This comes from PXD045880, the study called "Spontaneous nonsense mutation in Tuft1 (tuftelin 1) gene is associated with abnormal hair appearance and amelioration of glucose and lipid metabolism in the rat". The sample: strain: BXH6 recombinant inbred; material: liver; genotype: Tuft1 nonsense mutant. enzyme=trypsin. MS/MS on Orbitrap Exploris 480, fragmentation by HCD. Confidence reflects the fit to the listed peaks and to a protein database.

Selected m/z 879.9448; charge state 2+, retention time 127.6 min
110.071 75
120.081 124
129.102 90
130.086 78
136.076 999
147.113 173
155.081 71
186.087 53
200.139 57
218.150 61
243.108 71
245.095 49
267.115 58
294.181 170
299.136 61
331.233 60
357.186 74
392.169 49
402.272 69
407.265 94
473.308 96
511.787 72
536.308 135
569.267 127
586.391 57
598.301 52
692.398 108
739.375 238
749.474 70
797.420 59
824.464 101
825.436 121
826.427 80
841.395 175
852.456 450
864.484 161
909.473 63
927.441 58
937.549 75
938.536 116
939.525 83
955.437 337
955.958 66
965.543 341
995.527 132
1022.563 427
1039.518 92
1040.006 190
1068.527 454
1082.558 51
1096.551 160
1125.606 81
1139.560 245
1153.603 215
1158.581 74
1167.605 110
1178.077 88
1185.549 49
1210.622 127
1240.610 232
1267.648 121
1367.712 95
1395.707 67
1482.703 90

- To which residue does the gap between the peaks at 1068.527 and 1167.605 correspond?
  The peaks are 99.078 apart, matching valine (V) with residue mass 99.068.

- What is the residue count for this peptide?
  15 amino acid residues.

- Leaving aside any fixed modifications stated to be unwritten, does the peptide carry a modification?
  Yes. Present: oxidation on M1.

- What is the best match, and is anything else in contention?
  {"M[+15.9949]PFSLVGDVFELNFK": 0.98}

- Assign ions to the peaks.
  y9 at 1068.53 | y1 at 147.11 | y2 at 294.18 | imm F at 120.08 | y10 at 1167.61 | y12 at 1367.71 | y1-H2O at 129.10 | y1-NH3 at 130.09 | y6 at 797.42 | b2 at 245.10

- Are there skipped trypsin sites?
  No missed cleavages.